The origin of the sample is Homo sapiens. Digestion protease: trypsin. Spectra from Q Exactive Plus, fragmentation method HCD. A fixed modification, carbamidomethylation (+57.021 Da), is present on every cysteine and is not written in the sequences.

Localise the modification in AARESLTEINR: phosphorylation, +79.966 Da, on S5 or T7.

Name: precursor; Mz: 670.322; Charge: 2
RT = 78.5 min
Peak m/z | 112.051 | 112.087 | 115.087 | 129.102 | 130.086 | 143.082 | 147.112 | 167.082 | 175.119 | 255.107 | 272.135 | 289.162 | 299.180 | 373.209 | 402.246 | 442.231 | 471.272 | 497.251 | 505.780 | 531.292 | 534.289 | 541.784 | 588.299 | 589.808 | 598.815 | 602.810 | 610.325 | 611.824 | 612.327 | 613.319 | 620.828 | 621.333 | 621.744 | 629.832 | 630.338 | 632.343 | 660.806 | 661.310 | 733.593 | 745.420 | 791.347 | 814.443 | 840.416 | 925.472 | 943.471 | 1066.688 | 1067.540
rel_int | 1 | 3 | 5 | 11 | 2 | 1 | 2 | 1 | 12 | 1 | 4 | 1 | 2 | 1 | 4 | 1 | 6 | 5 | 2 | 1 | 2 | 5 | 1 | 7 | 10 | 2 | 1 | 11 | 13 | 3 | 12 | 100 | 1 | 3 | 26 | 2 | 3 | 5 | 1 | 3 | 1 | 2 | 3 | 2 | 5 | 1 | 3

Checked against y6^2+ at 373.209, y5 at 632.343 and y6 at 745.420: S5 fits, no fit for T7. S5 bears the modification, and the peptide is AARES(+79.97)LTEINR.

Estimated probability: 99%
Ions assigned: 175.12: y1 +R | 289.16: y2 +N | 402.25: y3 +I | 531.29: y4 +E | 632.34: y5 +T | 745.42: y6 +L | 373.21: y6^2+ | 143.08: b2 +AA | 299.18: b3 +R | 272.14: y2-NH3 | 814.44: y7-H3PO4 | 943.47: y8-H3PO4 | 497.25: b5-H3PO4 | 610.33: b6-H3PO4 | 791.35: b7-H2O | 840.42: b8-H3PO4 | 1067.54: b10-H3PO4 | 115.09: a2 | 621.33: prec-H3PO4^2+ | 661.31: prec-H2O^2+ | 112.09: imm R-NH3